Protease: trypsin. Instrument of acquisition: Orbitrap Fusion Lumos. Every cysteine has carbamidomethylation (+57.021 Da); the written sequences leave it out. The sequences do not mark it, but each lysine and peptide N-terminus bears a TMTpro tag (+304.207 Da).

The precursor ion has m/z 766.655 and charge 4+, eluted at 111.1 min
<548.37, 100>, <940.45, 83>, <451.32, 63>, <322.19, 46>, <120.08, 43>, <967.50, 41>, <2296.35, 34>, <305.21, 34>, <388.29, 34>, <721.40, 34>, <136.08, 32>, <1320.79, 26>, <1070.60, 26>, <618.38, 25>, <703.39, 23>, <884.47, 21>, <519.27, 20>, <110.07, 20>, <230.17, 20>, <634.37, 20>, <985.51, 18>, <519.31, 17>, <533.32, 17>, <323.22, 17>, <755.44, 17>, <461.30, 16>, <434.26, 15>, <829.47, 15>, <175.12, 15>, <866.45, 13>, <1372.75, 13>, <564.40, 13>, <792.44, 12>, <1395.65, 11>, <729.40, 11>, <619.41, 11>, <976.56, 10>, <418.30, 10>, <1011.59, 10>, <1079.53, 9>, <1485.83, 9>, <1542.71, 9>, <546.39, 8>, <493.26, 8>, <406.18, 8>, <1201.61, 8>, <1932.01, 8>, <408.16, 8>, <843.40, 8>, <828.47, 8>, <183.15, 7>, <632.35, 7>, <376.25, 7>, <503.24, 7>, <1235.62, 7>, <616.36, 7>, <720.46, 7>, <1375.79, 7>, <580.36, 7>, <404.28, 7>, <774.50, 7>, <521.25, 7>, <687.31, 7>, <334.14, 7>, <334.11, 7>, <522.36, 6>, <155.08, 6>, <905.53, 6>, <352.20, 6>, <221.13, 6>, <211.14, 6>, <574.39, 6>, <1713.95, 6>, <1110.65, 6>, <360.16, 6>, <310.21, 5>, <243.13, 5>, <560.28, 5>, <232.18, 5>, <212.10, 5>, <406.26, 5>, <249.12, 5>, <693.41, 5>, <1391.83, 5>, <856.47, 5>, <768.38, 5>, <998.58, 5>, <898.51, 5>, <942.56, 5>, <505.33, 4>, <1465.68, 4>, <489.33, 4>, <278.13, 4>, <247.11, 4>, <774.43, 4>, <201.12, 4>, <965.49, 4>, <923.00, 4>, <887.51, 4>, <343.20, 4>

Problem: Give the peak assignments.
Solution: 175.12 = y1 +R | 322.19 = y2 +F | 687.31 = y5 +SYD | 843.40 = y7 +GV | 940.45 = y8 +P | 1372.75 = y9 +K | 1485.83 = y10 +L | 1713.95 = y12 +DI | 923.00 = y13^2 +M | 1932.01 = y14 +S | 434.26 = b1 +E | 533.32 = b2 +V | 634.37 = b3 +T | 721.40 = b4 +S | 884.47 = b5 +Y | 985.51 = b6 +T | 1465.68 = b10 | 616.36 = b3-H2O | 703.39 = b4-H2O | 866.45 = b5-H2O | 967.50 = b6-H2O | 1201.61 = b8-H2O | 406.26 = a1 | 505.33 = a2 | 693.41 = a4 | 856.47 = a5 | 334.11 = int SMD | 360.16 = int MDI | 774.50 = int DILK | 120.08 = imm. F | 136.08 = imm. Y | 305.21 = cleaved tag

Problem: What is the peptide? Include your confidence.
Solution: EVTSYTFSMDILKPGVSYDFR
How sure: confident, 99%
Other possibilities: nothing close

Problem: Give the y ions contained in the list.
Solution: y1, y2, y5, y7, y8, y9, y10, y12, y13 and y14.

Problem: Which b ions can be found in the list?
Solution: b1, b2, b3, b4, b5, b6 and b10.